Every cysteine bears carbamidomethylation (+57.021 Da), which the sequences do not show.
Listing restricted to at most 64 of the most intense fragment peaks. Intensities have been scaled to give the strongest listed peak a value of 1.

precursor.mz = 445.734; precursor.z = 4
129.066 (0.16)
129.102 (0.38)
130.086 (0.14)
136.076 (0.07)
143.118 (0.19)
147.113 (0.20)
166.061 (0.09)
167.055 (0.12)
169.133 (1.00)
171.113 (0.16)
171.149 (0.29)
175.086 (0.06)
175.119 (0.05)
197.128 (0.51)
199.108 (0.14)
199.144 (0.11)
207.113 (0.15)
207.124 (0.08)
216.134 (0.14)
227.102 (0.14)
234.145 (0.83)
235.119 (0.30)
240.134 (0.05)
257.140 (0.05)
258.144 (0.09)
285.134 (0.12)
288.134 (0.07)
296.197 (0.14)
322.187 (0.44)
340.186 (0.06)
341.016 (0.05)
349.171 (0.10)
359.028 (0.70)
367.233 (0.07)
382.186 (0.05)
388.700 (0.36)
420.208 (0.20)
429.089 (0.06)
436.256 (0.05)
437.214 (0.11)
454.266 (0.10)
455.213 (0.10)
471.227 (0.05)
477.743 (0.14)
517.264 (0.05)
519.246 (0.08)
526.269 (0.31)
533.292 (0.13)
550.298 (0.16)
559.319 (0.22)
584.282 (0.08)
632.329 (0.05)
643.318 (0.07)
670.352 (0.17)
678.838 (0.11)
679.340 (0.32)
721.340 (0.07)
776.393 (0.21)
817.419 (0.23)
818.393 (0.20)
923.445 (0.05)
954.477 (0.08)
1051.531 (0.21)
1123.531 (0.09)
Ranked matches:
  GAPVVASFPHFHLADSK, probability 0.99
Modifications: none
Molecular formula: C83H122N22O22
Cleavages seen: 12 of 16
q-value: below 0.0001
Protein: Lysosome membrane protein 2 (LOC127370461, A0A8C4F2D3)
Position in protein: 338-354
Organism: Dicentrarchus labrax
Observed mass: 1778.907 Da
Residues the ladder does not order: G1-A2, P3-V5, S7-F8
Peak labels:
- b2, 129.066
- y1-18, 129.102
- y1-17, 130.086
- y1, 147.113
- y2-18, 216.134
- y2, 234.145
- y5-18^2, 258.144
- internal-PVV, 296.197
- internal-HLA, 322.187
- y3, 349.171
- internal-APVV, 367.233
- internal-FPH, 382.186
- y4, 420.208
- internal-HLAD, 437.214
- internal-PVVAS, 454.266
- y8^2, 477.743
- y9-18^2, 517.264
- internal-PHFH, 519.246
- y9^2, 526.269
- y5, 533.292
- internal-PHFHL, 632.329
- y11^2, 643.318
- y6, 670.352
- y12^2, 678.838
- y7, 817.419
- y8, 954.477
- y9, 1051.531

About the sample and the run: The origin of the sample is Dicentrarchus labrax. Sample details: material: liver; time: 85 days of feeding. Proteolysis was carried out with trypsin. Mass spectrometer: Q Exactive.